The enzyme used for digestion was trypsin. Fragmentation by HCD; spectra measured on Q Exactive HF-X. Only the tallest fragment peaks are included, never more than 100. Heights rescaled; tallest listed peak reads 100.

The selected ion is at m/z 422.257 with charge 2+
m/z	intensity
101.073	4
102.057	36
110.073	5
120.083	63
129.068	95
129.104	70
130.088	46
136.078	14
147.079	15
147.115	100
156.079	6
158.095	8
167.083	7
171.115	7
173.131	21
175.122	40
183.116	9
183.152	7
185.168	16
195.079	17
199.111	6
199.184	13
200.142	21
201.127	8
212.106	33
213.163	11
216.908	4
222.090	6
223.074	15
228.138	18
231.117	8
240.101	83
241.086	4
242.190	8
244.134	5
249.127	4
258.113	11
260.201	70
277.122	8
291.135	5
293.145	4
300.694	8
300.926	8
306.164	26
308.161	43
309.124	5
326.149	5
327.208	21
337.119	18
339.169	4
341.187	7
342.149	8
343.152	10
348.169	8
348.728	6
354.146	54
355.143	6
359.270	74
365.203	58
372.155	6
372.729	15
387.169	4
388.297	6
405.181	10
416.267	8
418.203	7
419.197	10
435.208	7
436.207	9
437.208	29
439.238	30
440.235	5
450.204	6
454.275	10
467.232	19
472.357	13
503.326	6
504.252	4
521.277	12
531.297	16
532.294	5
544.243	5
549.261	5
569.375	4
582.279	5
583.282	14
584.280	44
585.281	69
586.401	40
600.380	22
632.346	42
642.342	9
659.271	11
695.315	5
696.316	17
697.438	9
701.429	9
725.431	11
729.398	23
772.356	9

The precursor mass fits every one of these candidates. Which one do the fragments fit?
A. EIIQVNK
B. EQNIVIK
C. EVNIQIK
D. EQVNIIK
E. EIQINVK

Best fit: B

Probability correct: 99%
Ions assigned: 101.07 -> immonium Q | 102.06 -> a_1 | 129.10 -> y_1-H2O | 130.09 -> y_1-NH3 | 147.12 -> y_1 | 240.10 -> b_2-H2O | 241.09 -> b_2-NH3 | 242.19 -> y_2-H2O | 258.11 -> b_2 | 260.20 -> y_2 | 327.21 -> internal-NIV | 354.15 -> b_3-H2O | 359.27 -> y_3 | 372.16 -> b_3 | 467.23 -> b_4-H2O | 472.36 -> y_4 | 569.38 -> y_5-NH3 | 586.40 -> y_5 | 697.44 -> y_6-NH3